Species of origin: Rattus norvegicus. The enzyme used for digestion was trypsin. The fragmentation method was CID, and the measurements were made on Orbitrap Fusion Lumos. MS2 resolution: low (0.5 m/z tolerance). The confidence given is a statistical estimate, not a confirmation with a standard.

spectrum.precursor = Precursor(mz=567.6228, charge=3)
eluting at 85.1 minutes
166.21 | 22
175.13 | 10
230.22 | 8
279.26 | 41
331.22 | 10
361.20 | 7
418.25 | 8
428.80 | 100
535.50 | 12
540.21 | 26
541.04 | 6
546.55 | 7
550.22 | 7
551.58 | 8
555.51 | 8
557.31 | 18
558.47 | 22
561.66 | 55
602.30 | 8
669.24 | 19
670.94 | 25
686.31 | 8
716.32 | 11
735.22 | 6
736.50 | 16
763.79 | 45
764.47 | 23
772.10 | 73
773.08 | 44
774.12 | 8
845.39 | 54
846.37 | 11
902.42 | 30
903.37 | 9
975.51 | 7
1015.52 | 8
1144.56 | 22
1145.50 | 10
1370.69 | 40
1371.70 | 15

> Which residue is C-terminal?
R, that is, arginine.

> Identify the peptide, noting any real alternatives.
* [TMT6plex]-MGPSGGEGIEPERR	secure, 99%

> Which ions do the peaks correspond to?
y1 +R at 175.13, y2 +R at 331.22, y2(2+) at 166.21, y4 +PE at 557.31, y4(2+) at 279.26, y5 +E at 686.31, y7(2+) +GI at 428.80, y10(2+) +GGE at 550.22, y13(2+) +GPS at 670.94, b1 +[TMT6plex]-M at 361.20, b2 +G at 418.25, b4 +PS at 602.30, b6 +GG at 716.32, b7 +E at 845.39, b8 +G at 902.42, b9 +I at 1015.52, b10 +E at 1144.56, b12 +PE at 1370.69, b13(2+) +R at 763.79, y4-17 at 540.21, y5-17 at 669.24, p-18(3+) at 561.66, y4-17+i at 541.04, b7+i at 846.37, b8+i at 903.37, b10+i at 1145.50, b12+i at 1371.70

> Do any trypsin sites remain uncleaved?
1 found, after R13.

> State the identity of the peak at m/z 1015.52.
m/z 1015.52: b9, the first 9 residues (MGPSGGEGI), charge 1+.